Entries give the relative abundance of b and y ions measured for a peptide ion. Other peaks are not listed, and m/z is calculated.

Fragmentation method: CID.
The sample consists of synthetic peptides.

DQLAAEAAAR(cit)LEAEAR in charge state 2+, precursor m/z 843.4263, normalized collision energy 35
244.093 3 b2
246.156 13 y2
357.177 13 b3
375.199 39 y3
428.214 14 b4
446.236 80 y4
499.251 14 b5
575.278 93 y5
628.294 20 b6
629.823 3 y12²⁺
665.341 1 y13²⁺
688.362 100 y6
699.331 32 b7
721.884 6 y14²⁺
770.368 73 b8
785.913 2 y15²⁺
916.485 68 y8
987.522 46 y9
998.490 17 b10
1058.559 39 y10
1111.574 51 b11
1187.601 25 y11
1240.617 54 b12
1258.639 27 y12
1311.654 37 b13
1329.676 12 y13
1440.697 31 b14
1442.760 3 y14
1511.734 15 b15

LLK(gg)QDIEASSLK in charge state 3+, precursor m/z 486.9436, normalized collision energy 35
147.113 1 y1
227.175 12 b2
260.197 3 y2
299.190 4 b4²⁺
317.674 4 y6²⁺
347.229 4 y3
356.703 7 b5²⁺
374.216 13 y7²⁺
413.245 53 b6²⁺
431.729 3 y8²⁺
434.261 14 y4
469.313 16 b3
477.766 24 b7²⁺
495.759 2 y9²⁺
505.298 38 y5
513.285 6 b8²⁺
556.801 2 b9²⁺
597.372 4 b4
600.317 4 b10²⁺
616.828 61 y10²⁺
634.341 100 y6
673.370 9 y11²⁺
712.399 17 b5
747.425 5 y7
825.483 6 b6
862.452 2 y8

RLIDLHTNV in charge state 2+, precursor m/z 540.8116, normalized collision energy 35
232.129 4 y2
270.192 4 b2
333.177 9 y3
374.727 17 b6²⁺
383.277 4 b3
425.251 39 b7²⁺
462.761 2 y8²⁺
470.236 9 y4
482.272 46 b8²⁺
498.303 100 b4
583.320 42 y5
611.388 15 b5
698.347 3 y6
748.446 38 b6
849.494 9 b7

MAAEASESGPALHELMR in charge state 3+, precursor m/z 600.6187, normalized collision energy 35
175.119 2 y1
203.085 6 b2
274.122 7 b3
343.176 3 y5²⁺
399.718 3 y6²⁺
403.165 6 b4
474.202 5 b5
483.763 4 y8²⁺
512.274 13 y9²⁺
548.286 3 y4
555.790 12 y10²⁺
561.234 2 b6
620.311 8 y11²⁺
663.827 44 y12²⁺
685.345 2 y5
690.276 4 b7
691.306 5 b14²⁺
699.346 51 y13²⁺
763.867 30 y14²⁺
777.308 2 b8
798.429 2 y6
799.386 100 y15²⁺
813.369 1 b16²⁺
834.904 32 y16²⁺

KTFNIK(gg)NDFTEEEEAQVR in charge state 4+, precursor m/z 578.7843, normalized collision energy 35
175.119 9 y1
201.627 6 y3²⁺
230.150 1 b2
237.145 8 y4²⁺
274.187 29 y2
282.833 1 b6³⁺
301.666 6 y5²⁺
302.676 6 b5²⁺
359.189 1 b8³⁺
366.188 10 y6²⁺
377.218 4 b3
402.246 66 y3
408.212 2 b9³⁺
423.745 26 b6²⁺
430.709 12 y7²⁺
441.895 4 b10³⁺
473.283 100 y4
480.767 12 b7²⁺
484.909 4 b11³⁺
491.261 6 b4
495.230 5 y8²⁺
527.923 30 b12³⁺
538.280 21 b8²⁺
545.754 10 y9²⁺
570.264 33 y13³⁺
570.937 4 b13³⁺
602.326 81 y5
604.345 35 b5
607.959 24 y14³⁺
611.814 25 b9²⁺
613.951 80 b14³⁺
619.288 10 y10²⁺
637.630 63 b15³⁺
645.973 4 y15³⁺
662.338 38 b10²⁺
676.802 4 y11²⁺
680.317 14 b16³⁺
694.996 4 y16³⁺
713.339 13 b17³⁺
726.859 57 b11²⁺
731.368 25 y6
733.823 15 y12²⁺
791.381 56 b12²⁺
846.483 9 b6
854.892 4 y13²⁺
855.902 49 b13²⁺
860.411 6 y7
911.434 10 y14²⁺
920.423 37 b14²⁺
955.942 9 b15²⁺
989.453 2 y8
1019.971 15 b16²⁺

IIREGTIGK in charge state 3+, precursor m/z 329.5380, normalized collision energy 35
147.113 1 y1
159.113 1 y3²⁺
204.134 4 y2
227.175 8 b2
256.663 2 b4²⁺
317.218 6 y3
335.698 2 b6²⁺
380.719 86 y7²⁺
383.277 2 b3
418.266 2 y4
420.751 1 b8²⁺
437.261 100 y8²⁺
670.388 1 b6

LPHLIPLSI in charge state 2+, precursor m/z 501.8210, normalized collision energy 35
211.144 4 b2
219.134 24 y2
332.218 1 y3
348.203 2 b3
392.758 4 b7²⁺
429.271 100 y4
436.274 39 b8²⁺
445.279 5 y8²⁺
461.287 5 b4
542.355 2 y5
574.371 94 b5
671.424 1 b6
784.508 46 b7
871.540 16 b8
889.551 2 y8

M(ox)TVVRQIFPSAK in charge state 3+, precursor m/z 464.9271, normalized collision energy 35
249.090 12 b2
348.159 12 b3
366.197 12 b6²⁺
402.235 35 y4
422.739 18 b7²⁺
447.227 12 b4
473.777 24 y8²⁺
496.273 12 b8²⁺
523.311 76 y9²⁺
549.303 35 y5
572.846 100 y10²⁺
623.834 35 b11²⁺

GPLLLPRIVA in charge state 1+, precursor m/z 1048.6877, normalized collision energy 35
381.250 10 b4
458.309 2 y4
494.334 24 b5
555.361 69 y5
591.386 3 b6
668.445 20 y6
747.488 99 b7
781.529 25 y7
860.572 43 b8
894.614 19 y8
959.640 100 b9
991.666 10 y9

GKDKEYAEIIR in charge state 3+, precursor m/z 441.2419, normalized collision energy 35
175.119 17 y1
186.124 16 b2
201.147 8 y3²⁺
215.126 1 b4²⁺
265.668 2 y4²⁺
279.648 4 b5²⁺
288.203 37 y2
301.151 11 b3
361.179 21 b6²⁺
382.719 61 y6²⁺
396.698 39 b7²⁺
401.287 78 y3
429.246 24 b4
447.240 7 y7²⁺
461.219 21 b8²⁺
511.287 21 y8²⁺
517.761 10 b9²⁺
530.330 100 y4
558.288 9 b5
568.801 95 y9²⁺
574.303 3 b10²⁺
601.367 42 y5
721.352 9 b6
764.430 15 y6
792.389 8 b7
893.473 11 y7
921.431 6 b8

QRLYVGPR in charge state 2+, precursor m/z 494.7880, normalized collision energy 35
175.119 15 y1
214.634 13 y4²⁺
272.172 11 y2
285.167 24 b2
329.193 64 y3
330.695 8 b5²⁺
359.206 1 b6²⁺
398.251 8 b3
407.732 4 b7²⁺
428.262 45 y4
430.759 21 y7²⁺
561.314 22 b4
591.325 42 y5
660.383 59 b5
704.409 100 y6
717.404 48 b6
814.457 20 b7
860.510 5 y7

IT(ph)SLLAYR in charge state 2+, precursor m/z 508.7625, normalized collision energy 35
175.119 7 y1
295.105 25 b2
338.182 57 y2
361.713 1 y6²⁺
382.137 6 b3
409.219 100 y3
452.220 1 y7²⁺
495.221 24 b4
522.303 79 y4
608.305 11 b5
635.388 28 y5
679.343 7 b6
722.420 89 y6
842.406 3 b7
903.434 20 y7